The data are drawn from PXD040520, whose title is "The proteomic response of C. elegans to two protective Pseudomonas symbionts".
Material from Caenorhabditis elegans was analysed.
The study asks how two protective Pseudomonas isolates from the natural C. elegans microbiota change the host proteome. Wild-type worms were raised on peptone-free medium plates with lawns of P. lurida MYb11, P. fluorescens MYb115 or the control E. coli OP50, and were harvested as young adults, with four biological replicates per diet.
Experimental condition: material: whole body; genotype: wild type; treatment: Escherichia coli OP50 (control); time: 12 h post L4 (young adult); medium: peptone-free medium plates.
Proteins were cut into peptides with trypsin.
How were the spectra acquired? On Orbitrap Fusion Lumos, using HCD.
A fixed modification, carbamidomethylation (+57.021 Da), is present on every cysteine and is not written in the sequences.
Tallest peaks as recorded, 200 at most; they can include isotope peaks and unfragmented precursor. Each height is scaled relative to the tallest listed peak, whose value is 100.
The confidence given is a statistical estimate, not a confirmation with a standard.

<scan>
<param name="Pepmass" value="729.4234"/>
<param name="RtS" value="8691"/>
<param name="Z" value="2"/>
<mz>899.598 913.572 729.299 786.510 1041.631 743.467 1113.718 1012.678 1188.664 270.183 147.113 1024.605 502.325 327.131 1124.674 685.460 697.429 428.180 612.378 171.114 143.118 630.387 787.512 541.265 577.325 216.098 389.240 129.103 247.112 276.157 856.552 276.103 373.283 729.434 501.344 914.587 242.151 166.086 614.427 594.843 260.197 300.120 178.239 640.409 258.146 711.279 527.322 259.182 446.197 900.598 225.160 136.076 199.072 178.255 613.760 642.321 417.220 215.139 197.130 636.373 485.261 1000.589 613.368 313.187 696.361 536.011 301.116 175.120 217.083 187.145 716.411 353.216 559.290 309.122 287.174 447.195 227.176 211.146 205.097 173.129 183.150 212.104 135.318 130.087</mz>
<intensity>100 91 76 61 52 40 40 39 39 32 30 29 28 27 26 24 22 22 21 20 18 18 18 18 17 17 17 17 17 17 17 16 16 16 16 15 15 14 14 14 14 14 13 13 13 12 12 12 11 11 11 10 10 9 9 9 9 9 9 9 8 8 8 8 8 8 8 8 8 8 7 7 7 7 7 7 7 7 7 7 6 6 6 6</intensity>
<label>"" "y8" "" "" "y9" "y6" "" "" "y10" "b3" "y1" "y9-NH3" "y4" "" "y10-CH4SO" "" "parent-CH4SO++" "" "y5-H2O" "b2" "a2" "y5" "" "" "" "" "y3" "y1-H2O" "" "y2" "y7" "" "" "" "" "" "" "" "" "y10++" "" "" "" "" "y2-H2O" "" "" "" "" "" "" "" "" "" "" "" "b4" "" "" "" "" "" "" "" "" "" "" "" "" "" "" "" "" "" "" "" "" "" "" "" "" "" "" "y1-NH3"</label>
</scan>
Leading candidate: GLVM(ox)QGLLQLLEK (confidence 0.99)
Modifications: oxidation on M4 | Calculated mass: 1456.8323 Da | Precursor mass error: -0.1 ppm | Bond coverage: 11 of 12 | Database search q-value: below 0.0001 | Protein: V-type proton ATPase subunit E (vha-8, Q95X44) | Protein positions: 118-130 | Protein's organism: Caenorhabditis elegans | Precursor neutral mass: 1456.832 Da | Order not shown by the fragments: G1-L2